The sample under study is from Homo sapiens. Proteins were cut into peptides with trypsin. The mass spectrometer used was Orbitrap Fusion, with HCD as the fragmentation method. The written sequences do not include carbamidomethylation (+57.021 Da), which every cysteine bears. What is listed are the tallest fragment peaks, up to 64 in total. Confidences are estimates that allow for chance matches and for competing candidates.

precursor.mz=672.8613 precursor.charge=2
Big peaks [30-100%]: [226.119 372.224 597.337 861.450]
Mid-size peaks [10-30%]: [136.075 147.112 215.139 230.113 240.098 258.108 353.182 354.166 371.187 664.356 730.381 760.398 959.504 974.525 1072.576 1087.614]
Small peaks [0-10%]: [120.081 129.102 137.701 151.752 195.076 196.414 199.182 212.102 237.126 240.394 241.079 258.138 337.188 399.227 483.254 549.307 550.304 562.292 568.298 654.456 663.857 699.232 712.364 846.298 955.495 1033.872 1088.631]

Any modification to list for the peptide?
The answer is no.

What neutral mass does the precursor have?
1343.708 Da [(m/z − 1.00728) × 2].

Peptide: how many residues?
A total of 11 residues.

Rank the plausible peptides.
1) QELITYPQPQK	99%

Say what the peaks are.
129.102: y1-H2O
136.075: Y immonium
147.112: y1
215.139: IT internal
226.119: PQ internal
230.113: a2
240.098: b2-H2O
241.079: b2-NH3
258.108: b2
353.182: b3-H2O
354.166: b3-NH3
371.187: b3
372.224: y3
483.254: y4-NH3
568.298: b5-NH3
597.337: y5
663.857: p-H2O²⁺
664.356: p-NH3²⁺
730.381: b6-H2O
760.398: y6
861.450: y7
955.495: b8-H2O
974.525: y8
1087.614: y9

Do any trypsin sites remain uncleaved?
Missed sites: 0.